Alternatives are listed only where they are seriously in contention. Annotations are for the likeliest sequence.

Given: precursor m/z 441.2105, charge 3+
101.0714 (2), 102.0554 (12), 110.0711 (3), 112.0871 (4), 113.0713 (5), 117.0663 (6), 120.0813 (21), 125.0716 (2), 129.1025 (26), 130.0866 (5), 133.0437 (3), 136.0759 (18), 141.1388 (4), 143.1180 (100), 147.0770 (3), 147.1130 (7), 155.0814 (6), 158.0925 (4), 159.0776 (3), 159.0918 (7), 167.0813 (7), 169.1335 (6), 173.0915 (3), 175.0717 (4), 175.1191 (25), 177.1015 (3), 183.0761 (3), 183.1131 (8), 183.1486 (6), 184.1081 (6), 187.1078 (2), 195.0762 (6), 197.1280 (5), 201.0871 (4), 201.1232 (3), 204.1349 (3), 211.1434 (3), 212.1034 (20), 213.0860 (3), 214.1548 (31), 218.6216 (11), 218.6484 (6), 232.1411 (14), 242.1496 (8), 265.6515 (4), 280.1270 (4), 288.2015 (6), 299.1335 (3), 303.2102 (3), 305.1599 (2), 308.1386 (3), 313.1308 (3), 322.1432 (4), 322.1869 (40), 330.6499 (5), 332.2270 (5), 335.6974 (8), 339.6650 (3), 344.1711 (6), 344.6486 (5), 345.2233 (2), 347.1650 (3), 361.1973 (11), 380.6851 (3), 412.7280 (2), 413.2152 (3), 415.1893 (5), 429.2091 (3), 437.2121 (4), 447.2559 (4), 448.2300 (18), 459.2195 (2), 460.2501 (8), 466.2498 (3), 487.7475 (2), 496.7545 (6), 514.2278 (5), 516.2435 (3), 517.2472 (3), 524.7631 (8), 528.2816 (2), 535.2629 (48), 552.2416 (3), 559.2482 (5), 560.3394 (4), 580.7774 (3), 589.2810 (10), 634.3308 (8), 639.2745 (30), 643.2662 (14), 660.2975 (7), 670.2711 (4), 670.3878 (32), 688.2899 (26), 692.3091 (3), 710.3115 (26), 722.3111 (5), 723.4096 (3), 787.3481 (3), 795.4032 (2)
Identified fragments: E immonium 102.0554, R-NH3 immonium 112.0871, a1 117.0663, y1-NH3 158.0925, W immonium 159.0918, y1 175.1191, b4(2+) 280.1270, y2-NH3 344.1711, b5(2+) 344.6486, y2 361.1973, y3 448.2300, y8-NH3(2+) 516.2435, y4-H2O 517.2472, y8(2+) 524.7631, y4 535.2629, b4 559.2482, y9(2+) 589.2810, y5 634.3308, a5 660.2975, b5 688.2899
Interpretation: [+57.0215]-SEREEVSSWR
Certainty: 70%
Lower-ranked matches: SE[+57.0215]REEVSSWR (prob. 15%); anything else (prob. 15%)
Source protein: Eukaryotic translation initiation factor 3 subunit A (EIF3A, Q14152)

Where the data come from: organism=Homo sapiens. The sample: material: CD4+ T helper cells (TH0 culture); treatment: UV crosslinking; extract: oligo-dT RNA interactome capture eluate, RNase treated. Proteins were subjected to digestion with trypsin. The instrument in this experiment was Q Exactive HF; ions were fragmented by HCD.